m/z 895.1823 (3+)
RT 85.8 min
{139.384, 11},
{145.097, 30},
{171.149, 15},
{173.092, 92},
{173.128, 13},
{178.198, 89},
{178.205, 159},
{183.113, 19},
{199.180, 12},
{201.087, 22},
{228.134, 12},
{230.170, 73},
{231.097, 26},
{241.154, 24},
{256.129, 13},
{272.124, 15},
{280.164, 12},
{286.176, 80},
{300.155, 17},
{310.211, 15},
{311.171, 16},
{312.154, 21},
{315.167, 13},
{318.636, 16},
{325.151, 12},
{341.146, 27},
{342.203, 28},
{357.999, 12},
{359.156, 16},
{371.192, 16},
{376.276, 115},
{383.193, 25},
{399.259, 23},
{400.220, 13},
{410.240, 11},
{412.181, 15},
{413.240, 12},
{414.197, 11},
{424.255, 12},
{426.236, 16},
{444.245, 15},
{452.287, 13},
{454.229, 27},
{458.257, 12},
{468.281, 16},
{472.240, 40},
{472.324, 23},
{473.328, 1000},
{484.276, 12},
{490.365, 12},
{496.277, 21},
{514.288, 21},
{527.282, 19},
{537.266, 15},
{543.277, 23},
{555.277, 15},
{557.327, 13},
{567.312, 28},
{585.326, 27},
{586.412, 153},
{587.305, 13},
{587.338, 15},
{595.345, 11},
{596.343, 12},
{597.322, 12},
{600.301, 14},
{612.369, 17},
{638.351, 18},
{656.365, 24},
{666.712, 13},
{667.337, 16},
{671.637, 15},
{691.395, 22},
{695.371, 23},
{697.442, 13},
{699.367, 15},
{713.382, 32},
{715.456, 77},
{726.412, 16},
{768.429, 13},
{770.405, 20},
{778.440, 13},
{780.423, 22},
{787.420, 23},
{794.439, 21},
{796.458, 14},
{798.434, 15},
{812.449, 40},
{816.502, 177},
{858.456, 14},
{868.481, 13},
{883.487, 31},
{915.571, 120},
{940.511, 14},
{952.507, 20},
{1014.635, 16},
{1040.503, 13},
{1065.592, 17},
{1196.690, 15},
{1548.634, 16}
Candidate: TALLDAAGVASLLTTAEAVVTEIPK(tmt)
Confidence: 0.99
Formula: C117[13C]4H208N27[15N]O39
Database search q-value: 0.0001
Source protein: 60 kDa heat shock protein, mitochondrial (Hspd1, P63038)
Residues: 527-551
Taxon: Mus musculus
Observed mass: 2682.525 Da
Residues the ladder does not order: T1-A2, S11-L13, T14-A18
Peak assignments:
y2	473.328
y5	816.502
y3	586.412
y6	915.571
y1	376.276
b2	173.092
b3	286.176
y4	715.456
cleaved tag	230.170
b9	812.449
b8	713.382
b10	883.487
a2	145.097
internal LLD	342.203
b6-H2O	567.312
b6	585.326
internal TE	231.097
b7	656.365
b8-H2O	695.371
b4	399.259
internal AE	201.087
b5	514.288
b5-H2O	496.277
b9-H2O	794.439
b11-H2O	952.507
b7-H2O	638.351
b12-H2O	1065.592
internal LDA	300.155
internal LDAA	371.192
y7	1014.635
internal AEA	272.124
b13	1196.690
internal GVAS	315.167
a6	557.327
y4-H2O	697.442
internal ALLD	413.240
internal AGV	228.134

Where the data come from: Organism(s): Mus musculus. Conditions of this sample: run type: fraction series; material: liver; genotype: Hlcs floxed; time: 24 h fasted; tmt mix: eGFP-injected control and iCre-injected Hlcs liver knockout; fraction: 8. The peptides come from proteins digested with trypsin. Measured on Orbitrap Fusion Lumos (HCD).